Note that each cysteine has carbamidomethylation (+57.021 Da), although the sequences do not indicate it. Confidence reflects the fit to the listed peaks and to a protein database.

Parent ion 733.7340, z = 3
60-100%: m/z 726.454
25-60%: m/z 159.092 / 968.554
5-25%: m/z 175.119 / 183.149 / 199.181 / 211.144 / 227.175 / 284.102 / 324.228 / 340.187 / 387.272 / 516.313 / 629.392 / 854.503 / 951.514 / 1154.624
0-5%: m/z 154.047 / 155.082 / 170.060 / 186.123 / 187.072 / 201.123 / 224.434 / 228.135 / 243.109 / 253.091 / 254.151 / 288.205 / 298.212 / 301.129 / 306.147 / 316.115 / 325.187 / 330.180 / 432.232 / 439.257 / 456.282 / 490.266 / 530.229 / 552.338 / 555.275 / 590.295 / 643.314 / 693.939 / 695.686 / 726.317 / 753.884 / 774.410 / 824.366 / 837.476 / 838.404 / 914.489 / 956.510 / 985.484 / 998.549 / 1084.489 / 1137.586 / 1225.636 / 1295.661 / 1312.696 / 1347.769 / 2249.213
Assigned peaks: 175.119: y1 | 288.205: y2 | 387.272: y3 | 516.313: y4 | 629.392: y5 | 726.454: y6 | 854.503: y7 | 968.554: y8 | 1154.624: y9 | 1312.696: y11 | 951.514: y18^2+ | 227.175: b2 | 298.212: b3 | 456.282: b5 | 774.410: b9 | 837.476: y7-NH3 | 1137.586: y9-NH3 | 1295.661: y11-NH3 | 956.510: b11-H2O | 199.181: a2 | 183.149: internal PI-CO | 201.123: internal LS | 211.144: internal PI | 228.135: internal GGL | 243.109: internal NQ | 301.129: internal WN | 306.147: internal SAF | 340.187: internal PIE | 439.257: internal PIEV | 552.338: internal PIEVI | 159.092: W immonium
Candidates, best first:
- ILASAFGGGLSAWNQPIEVIR - 0.99
PTMs: none
Backbone bonds with an ion: 14 of 20
Precursor neutral mass: 2198.180 Da

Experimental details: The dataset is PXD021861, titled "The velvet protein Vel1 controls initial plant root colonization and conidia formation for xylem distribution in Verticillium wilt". In terms of species, the sample is from Verticillium dahliae JR2. Proteins were proteolysed with trypsin. Tandem mass spectra were obtained on Q Exactive HF. Note that fragments of known charge are reported as if singly charged.